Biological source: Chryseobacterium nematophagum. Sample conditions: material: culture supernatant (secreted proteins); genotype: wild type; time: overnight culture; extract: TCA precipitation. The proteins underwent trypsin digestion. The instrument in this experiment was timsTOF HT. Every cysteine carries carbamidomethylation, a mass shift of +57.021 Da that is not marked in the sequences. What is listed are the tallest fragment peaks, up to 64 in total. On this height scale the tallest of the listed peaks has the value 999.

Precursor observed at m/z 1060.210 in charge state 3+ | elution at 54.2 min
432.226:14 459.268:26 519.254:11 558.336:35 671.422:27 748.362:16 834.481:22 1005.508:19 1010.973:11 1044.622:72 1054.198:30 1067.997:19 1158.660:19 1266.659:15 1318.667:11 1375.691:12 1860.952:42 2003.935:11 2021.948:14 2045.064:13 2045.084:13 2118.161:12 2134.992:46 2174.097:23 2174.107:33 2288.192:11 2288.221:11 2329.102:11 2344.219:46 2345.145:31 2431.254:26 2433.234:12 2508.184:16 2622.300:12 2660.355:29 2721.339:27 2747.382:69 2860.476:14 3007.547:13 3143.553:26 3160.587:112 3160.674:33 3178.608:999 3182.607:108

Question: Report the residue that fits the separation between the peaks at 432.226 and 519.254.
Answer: Spacing 87.028 -> serine (S), residue mass 87.032.

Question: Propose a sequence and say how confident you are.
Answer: GNFLSQTSGIEAIKENDSENPIYLVNLGR (very high, 99%)

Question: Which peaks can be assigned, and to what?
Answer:
459.268,y4
558.336,y5
671.422,y6
834.481,y7
1044.622,y9
1158.660,y10
1860.952,y16
2045.064,y18
2174.107,y19
2344.219,y21
2431.254,y22
1266.659,y23²⁺
2660.355,y24
2747.382,y25
2860.476,y26
3007.547,y27
432.226,b4
519.254,b5
748.362,b7
1005.508,b10
1318.667,b13
1010.973,b19²⁺
2134.992,b20
1067.997,b20²⁺
2345.145,b22
2508.184,b23
2003.935,b19-NH3
1054.198,precursor-H2O³⁺
3178.608,precursor

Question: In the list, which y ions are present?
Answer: y4, y5, y6, y7, y9, y10, y16, y18, y19, y21, y22, y23, y24, y25, y26 and y27.

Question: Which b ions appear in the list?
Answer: b4, b5, b7, b10, b13, b19, b20, b22 and b23.

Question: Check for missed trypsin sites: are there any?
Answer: Total missed: 1 (after K14).

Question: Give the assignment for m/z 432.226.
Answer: The signal at m/z 432.226 corresponds to b4, namely the first 4 residues (GNFL), charge 1+.